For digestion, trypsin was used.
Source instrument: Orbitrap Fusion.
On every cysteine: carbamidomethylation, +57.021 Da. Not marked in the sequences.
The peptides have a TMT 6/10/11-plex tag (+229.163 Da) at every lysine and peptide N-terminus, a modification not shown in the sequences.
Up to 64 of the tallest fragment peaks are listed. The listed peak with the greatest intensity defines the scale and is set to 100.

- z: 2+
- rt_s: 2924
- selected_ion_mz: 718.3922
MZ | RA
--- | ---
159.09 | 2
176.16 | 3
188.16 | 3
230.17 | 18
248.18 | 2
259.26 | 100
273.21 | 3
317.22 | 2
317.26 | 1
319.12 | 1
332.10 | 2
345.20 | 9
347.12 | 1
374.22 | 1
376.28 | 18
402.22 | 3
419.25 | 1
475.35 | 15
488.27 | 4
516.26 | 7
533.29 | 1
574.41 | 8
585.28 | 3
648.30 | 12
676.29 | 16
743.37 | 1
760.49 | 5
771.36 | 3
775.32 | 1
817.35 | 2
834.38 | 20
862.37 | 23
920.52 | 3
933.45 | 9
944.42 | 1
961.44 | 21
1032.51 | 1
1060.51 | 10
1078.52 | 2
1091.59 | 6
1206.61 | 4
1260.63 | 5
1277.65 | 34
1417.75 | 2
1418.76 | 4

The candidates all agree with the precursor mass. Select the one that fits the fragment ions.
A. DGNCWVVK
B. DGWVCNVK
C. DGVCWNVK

Which one? A, DGNCWVVK. The b and y ion matches total 13 for A, 7 for B and 7 for C.

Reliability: 0.99
What each peak is: Imm-W 159.09, tag ion 230.17, GNC internal 332.10, b1 345.20, a2 374.22, y1 376.28, b2 402.22, y2 475.35, a3 488.27, b3 516.26, y3 574.41, a4 648.30, b4 676.29, y4 760.49, a5 834.38, b5 862.37, y5 920.52, a6 933.45, b6-NH3 944.42, b6 961.44, a7 1032.51, b7 1060.51, y7 1091.59